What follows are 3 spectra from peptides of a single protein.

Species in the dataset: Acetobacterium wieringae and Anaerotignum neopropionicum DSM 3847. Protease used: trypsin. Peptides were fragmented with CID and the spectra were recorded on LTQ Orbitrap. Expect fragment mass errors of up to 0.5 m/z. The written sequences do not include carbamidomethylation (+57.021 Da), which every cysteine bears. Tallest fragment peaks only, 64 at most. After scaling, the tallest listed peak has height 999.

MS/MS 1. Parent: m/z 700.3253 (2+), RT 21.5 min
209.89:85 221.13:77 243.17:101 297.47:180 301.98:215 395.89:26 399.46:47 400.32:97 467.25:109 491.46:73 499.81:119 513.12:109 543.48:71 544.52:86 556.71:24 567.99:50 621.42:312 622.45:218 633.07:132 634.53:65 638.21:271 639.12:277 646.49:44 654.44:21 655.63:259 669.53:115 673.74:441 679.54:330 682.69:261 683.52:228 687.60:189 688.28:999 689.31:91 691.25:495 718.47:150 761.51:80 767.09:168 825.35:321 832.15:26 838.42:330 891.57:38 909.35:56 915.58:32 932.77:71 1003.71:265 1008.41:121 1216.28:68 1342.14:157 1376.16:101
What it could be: {"EVYVAAQATATEM[Oxidation]": 0.99}
Identified fragments:
209.89 85 ?
221.13 77 ?
243.17 101 ?
297.47 180 ?
301.98 215 ?
395.89 26 y3
399.46 47 ?
400.32 97 ?
467.25 109 y4
491.46 73 ?
499.81 119 ?
513.12 109 ?
543.48 71 ?
544.52 86 ?
556.71 24 ?
567.99 50 y5
621.42 312 ?
622.45 218 ?
633.07 132 b6
634.53 65 ?
638.21 271 ?
639.12 277 y6
646.49 44 ?
654.44 21 ?
655.63 259 ?
669.53 115 ?
673.74 441 ?
679.54 330 ?
682.69 261 ?
683.52 228 ?
687.60 189 ?
688.28 999 ?
689.31 91 ?
691.25 495 prec-H2O(2+)
718.47 150 ?
761.51 80 b7
767.09 168 y7
825.35 321 ?
832.15 26 b8
838.42 330 y8
891.57 38 ?
909.35 56 y9
915.58 32 b9-H2O
932.77 71 ?
1003.71 265 ?
1008.41 121 y10
1216.28 68 ?
1342.14 157 ?
1376.16 101 ?

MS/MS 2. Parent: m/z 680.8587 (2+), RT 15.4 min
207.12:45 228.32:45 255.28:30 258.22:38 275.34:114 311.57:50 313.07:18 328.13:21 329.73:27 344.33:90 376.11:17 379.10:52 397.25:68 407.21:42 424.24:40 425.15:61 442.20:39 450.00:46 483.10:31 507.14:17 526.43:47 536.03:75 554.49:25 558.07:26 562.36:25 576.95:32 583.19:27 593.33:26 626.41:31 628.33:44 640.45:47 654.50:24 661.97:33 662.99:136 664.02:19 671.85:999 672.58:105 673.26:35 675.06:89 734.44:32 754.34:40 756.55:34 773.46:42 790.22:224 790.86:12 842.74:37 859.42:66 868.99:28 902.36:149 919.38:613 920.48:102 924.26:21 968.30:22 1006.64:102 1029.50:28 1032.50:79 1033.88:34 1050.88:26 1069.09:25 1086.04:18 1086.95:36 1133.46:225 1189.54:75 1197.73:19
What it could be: {"QVTIEGGNSTVQK": 0.99}
Identified fragments:
207.12 45 ?
228.32 45 ?
255.28 30 ?
258.22 38 ?
275.34 114 y2
311.57 50 ?
313.07 18 ?
328.13 21 ?
329.73 27 ?
344.33 90 ?
376.11 17 ?
379.10 52 ?
397.25 68 ?
407.21 42 ?
424.24 40 b4-H2O
425.15 61 b4-NH3
442.20 39 b4
450.00 46 ?
483.10 31 ?
507.14 17 ?
526.43 47 ?
536.03 75 ?
554.49 25 ?
558.07 26 ?
562.36 25 y5
576.95 32 ?
583.19 27 ?
593.33 26 ?
626.41 31 ?
628.33 44 b6
640.45 47 ?
654.50 24 ?
661.97 33 ?
662.99 136 ?
664.02 19 ?
671.85 999 prec-H2O(2+)
672.58 105 ?
673.26 35 ?
675.06 89 ?
734.44 32 ?
754.34 40 ?
756.55 34 ?
773.46 42 ?
790.22 224 y8
790.86 12 ?
842.74 37 ?
859.42 66 ?
868.99 28 ?
902.36 149 y9-NH3
919.38 613 y9
920.48 102 y9 iso1
924.26 21 ?
968.30 22 ?
1006.64 102 ?
1029.50 28 ?
1032.50 79 y10
1033.88 34 ?
1050.88 26 ?
1069.09 25 ?
1086.04 18 ?
1086.95 36 ?
1133.46 225 y11
1189.54 75 ?
1197.73 19 ?

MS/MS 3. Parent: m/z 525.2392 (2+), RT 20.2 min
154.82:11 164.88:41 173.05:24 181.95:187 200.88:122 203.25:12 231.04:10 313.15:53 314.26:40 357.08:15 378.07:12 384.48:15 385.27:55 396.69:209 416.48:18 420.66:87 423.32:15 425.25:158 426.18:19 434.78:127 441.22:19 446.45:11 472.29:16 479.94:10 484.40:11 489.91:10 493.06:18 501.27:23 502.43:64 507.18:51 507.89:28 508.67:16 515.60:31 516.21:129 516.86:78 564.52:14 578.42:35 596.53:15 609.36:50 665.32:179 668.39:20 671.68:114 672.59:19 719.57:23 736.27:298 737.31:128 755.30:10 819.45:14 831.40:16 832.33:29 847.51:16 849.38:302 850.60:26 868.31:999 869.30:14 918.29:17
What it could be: {"AEIASHQMY": 0.99}
Identified fragments:
154.82 11 ?
164.88 41 ?
173.05 24 a2
181.95 187 y1
200.88 122 b2
203.25 12 ?
231.04 10 ?
313.15 53 y2
314.26 40 ?
357.08 15 ?
378.07 12 ?
384.48 15 ?
385.27 55 b4
396.69 209 ?
416.48 18 ?
420.66 87 ?
423.32 15 ?
425.25 158 y7(2+)
426.18 19 ?
434.78 127 b8(2+)
441.22 19 ?
446.45 11 ?
472.29 16 ?
479.94 10 ?
484.40 11 ?
489.91 10 ?
493.06 18 ?
501.27 23 ?
502.43 64 ?
507.18 51 ?
507.89 28 ?
508.67 16 ?
515.60 31 ?
516.21 129 prec-H2O(2+)
516.86 78 ?
564.52 14 ?
578.42 35 y4
596.53 15 ?
609.36 50 b6
665.32 179 y5
668.39 20 ?
671.68 114 ?
672.59 19 ?
719.57 23 ?
736.27 298 y6
737.31 128 ?
755.30 10 ?
819.45 14 ?
831.40 16 ?
832.33 29 y7-NH3
847.51 16 ?
849.38 302 y7
850.60 26 ?
868.31 999 b8
869.30 14 b8 iso1
918.29 17 ?

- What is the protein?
  Type II secretion system protein (FXB42_03750, A0A5D0WTF1, Acetobacterium wieringae).

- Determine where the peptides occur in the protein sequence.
  EVYVAAQATATEM (55-67), AEIASHQMY (104-112), QVTIEGGNSTVQK (173-185).

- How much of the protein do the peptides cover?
  Of 190 residues, they cover 35 (18%).